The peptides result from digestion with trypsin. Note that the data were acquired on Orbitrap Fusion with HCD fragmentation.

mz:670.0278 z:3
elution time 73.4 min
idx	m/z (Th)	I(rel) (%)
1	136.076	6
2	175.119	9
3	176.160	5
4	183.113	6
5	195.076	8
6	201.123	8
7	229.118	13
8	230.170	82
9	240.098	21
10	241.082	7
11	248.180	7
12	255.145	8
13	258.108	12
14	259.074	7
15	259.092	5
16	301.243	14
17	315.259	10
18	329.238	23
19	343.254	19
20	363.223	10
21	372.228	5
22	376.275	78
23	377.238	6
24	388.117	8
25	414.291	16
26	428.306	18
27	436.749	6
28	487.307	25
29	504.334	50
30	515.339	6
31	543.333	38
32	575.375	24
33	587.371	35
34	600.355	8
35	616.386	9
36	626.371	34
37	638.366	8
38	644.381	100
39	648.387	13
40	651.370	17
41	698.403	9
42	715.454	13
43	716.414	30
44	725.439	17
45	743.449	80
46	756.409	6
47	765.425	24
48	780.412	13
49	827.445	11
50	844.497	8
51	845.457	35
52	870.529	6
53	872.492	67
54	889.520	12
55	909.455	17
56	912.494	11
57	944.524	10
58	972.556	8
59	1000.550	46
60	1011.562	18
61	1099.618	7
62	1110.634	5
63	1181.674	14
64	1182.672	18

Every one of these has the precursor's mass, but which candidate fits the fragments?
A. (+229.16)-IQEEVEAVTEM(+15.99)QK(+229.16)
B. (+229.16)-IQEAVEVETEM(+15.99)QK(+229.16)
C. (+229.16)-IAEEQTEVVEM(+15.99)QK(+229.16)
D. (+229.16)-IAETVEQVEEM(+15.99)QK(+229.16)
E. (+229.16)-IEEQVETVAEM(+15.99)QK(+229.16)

(D)
Matching the b and y ions to the spectrum gives 6 for A, 6 for B, 7 for C, 13 for D and 5 for E.

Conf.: 99%
Matched peaks: b4 at 644.381, intact tag at 230.170, b5 at 743.449, y1 at 376.275, b6 at 872.492, y2 at 504.334, b7 at 1000.550, b3 at 543.333, y3-CH4SO at 587.371, y5-CH4SO at 845.457, b4-H2O at 626.371, y4-CH4SO at 716.414, y2-NH3 at 487.307, int EQ-H2O at 240.098, b1 at 343.254, b5-H2O at 725.439, y5 at 909.455, y3 at 651.370, b2 at 414.291, a5 at 715.454, y4 at 780.412, int VE at 229.118, int EQ at 258.108, y6-CH4SO at 944.524, a1 at 315.259, a4 at 616.386, a7 at 972.556, a6 at 844.497, int TV at 201.123, int EE-H2O at 241.082, b8 at 1099.618, int TV-H2O at 183.113, a3 at 515.339, int EE at 259.092
Another precursor seems to contribute: (+229.16)-VVFPPTPTPR (2+, m/z 670.40): y1 at 175.119, b2 at 428.306, b3 at 575.375, y7 at 765.425, b6 at 870.529, y8 at 912.494, y9 at 1011.562